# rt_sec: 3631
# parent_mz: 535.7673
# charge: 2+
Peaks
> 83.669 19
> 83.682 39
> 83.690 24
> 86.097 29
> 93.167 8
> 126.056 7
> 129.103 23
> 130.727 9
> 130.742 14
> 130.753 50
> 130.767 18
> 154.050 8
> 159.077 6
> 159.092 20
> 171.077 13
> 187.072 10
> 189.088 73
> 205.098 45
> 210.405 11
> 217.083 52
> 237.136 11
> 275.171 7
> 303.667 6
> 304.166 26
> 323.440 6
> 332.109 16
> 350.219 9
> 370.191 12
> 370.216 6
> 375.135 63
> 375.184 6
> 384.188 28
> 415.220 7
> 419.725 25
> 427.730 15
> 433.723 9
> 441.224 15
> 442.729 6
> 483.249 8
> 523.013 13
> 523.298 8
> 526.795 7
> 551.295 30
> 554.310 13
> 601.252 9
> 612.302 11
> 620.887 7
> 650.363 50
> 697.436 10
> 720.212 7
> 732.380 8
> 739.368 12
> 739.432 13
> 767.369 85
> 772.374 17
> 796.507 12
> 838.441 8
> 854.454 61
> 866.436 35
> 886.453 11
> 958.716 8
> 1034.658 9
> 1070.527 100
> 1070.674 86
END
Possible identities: {"SEDGKIHVW": "very high, 99%"}
Calculated monoisotopic mass: 1069.5193 Da
Precursor mass error: +0.7 ppm
Bond coverage: 6 of 8
Organism: Homo sapiens
Peak labels: y1 (205.098), y2 (304.166), y3 (441.224), y4 (554.310), y6 (739.432), y6^2+ (370.216), y7 (854.454), y7^2+ (427.730), b2 (217.083), b3 (332.109), b7 (767.369), b7^2+ (384.188), b8 (866.436), b8^2+ (433.723), y8-18^2+ (483.249), b6-18 (612.302), b7-18^2+ (375.184), a2 (189.088), a8 (838.441), precursor (1070.527), int HV (237.136), int IHV (350.219), L/I immonium (86.097), W immonium (159.092)

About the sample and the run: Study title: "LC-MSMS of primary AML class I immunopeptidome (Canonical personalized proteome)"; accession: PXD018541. The sample analysed here came from Homo sapiens. Recorded for this sample: material: xenograft tumor from NSG mouse; clinical group: acute myeloid leukemia; extract: MHC class I peptides. No protease digestion was performed before the peptides were measured. The mass spectrometer used for acquisition was Q Exactive HF.